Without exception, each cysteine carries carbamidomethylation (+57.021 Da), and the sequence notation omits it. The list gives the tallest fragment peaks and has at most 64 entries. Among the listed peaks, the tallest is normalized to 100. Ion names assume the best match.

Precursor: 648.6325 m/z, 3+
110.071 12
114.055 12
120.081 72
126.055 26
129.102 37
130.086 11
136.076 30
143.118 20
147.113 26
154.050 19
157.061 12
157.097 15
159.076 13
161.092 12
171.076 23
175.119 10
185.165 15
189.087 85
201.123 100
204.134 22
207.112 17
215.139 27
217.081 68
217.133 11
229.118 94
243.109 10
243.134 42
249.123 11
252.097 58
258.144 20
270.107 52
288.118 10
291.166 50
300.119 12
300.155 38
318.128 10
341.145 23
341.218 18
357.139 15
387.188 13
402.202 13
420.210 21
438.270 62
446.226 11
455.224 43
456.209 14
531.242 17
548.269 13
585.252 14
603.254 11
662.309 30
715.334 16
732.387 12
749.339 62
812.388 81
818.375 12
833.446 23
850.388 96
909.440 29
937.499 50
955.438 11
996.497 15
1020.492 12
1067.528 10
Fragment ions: y8 at 850.39 | a2 at 189.09 | immonium F at 120.08 | b2 at 217.08 | y7 at 749.34 | internal-ETG-H2O at 270.11 | y3 at 291.17 | y1-H2O at 129.10 | y6 at 662.31 | y1 at 147.11 | y2 at 204.13 | y4 at 420.21 | internal-TGV at 258.14 | y5-NH3 at 531.24 | b4-H2O at 357.14 | b6-H2O at 585.25 | b5-H2O at 456.21 | y5 at 548.27 | internal-ETGV at 387.19 | y4-H2O at 402.20 | y10 at 1020.49 | b3-H2O at 300.12 | y1-NH3 at 130.09 | b6 at 603.25 | internal-ETG at 288.12 | b3 at 318.13
Leading candidate: SETGVEFSSGITSNQESGK
Confidence: confident
PTMs: none; Formula: C79H126N22O35; Mass error: +0.0 ppm; Share of listed intensity explained: 44%; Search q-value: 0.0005; Measured neutral mass: 1942.876 Da; Order not shown by the fragments: S1-E2, G4-E6, F7-S9, G10-I11

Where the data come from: The study's record names Spodoptera frugiperda and Trichoplusia ni. Experimental condition: strain: Sf21; material: cells; extract: tryptic peptides, high pH reversed-phase prefractionated; method: MaxQuant Andromeda peak list, HCD FTMS. Proteolysis was carried out with trypsin. Where isotope peaks gave a fragment's charge, it was converted to its singly charged m/z.